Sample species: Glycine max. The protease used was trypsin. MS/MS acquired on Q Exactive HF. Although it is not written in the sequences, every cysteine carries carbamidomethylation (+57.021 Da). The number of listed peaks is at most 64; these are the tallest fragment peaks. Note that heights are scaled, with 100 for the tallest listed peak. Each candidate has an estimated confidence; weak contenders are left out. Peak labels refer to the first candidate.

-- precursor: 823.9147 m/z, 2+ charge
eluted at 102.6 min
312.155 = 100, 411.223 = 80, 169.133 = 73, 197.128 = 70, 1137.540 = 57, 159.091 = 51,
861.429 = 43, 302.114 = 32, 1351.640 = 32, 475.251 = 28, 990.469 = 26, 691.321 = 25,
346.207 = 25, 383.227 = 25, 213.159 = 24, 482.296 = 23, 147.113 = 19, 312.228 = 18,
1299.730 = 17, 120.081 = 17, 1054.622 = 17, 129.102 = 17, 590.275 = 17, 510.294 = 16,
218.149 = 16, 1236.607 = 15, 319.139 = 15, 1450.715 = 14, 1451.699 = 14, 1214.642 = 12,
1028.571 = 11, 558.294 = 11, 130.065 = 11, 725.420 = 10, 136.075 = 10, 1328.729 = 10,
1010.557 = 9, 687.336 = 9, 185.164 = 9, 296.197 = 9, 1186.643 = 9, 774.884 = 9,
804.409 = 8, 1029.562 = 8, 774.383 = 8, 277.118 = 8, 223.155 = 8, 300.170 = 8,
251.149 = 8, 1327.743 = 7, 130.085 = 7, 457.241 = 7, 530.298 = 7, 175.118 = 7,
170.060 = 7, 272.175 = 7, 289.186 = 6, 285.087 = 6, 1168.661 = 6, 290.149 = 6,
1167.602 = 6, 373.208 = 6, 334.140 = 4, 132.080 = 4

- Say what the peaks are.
  y1 +K: 147.113
y2 +A: 218.149
y3 +A: 289.186
y4 +G: 346.207
y5 +E: 475.251
y6 +D: 590.275
y7 +T: 691.321
y8 +I: 804.409
y9 +G: 861.429
y10 +E: 990.469
y11 +F: 1137.540
y12 +V: 1236.607
y13 +D: 1351.640
y14 +V: 1450.715
y15 2+ +P: 774.383
b2 +VP: 197.128
b3 +V: 296.197
b4 +D: 411.223
b5 +V: 510.294
y1-H2O: 129.102
y1-NH3: 130.085
y5-H2O: 457.241
a2: 169.133
a4: 383.227
a5: 482.296
int(FE): 277.118
int(PVD): 312.155
int(FEG): 334.140
int(PVDVF): 558.294
int(PVDVFE): 687.336
Imm-F: 120.081
y15 2+ iso1: 774.884

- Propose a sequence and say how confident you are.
  VPVDVFEGITDEGAAK
ID confidence: confident, 99%